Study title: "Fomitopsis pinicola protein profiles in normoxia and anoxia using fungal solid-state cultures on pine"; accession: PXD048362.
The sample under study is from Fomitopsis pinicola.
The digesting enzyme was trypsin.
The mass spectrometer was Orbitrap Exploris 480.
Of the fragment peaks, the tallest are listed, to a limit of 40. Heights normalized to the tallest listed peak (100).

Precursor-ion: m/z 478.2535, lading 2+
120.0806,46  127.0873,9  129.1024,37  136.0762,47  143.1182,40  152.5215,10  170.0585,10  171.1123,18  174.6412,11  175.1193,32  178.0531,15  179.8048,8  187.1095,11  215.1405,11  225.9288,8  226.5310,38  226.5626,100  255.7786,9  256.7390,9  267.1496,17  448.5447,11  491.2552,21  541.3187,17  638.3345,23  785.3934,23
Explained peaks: 120.0806 -> immonium F, 143.1182 -> a2, 175.1193 -> y1, 638.3345 -> y6, 785.3934 -> y7, 491.2552 -> y5, 171.1123 -> b2
Match: AVFFTSAGR
Reliability: 99%
Alternatives: nothing close
Modified residues: none
Share of listed intensity explained: 35%
Backbone bonds with an ion: 4 of 8
Precursor neutral mass: 954.492 Da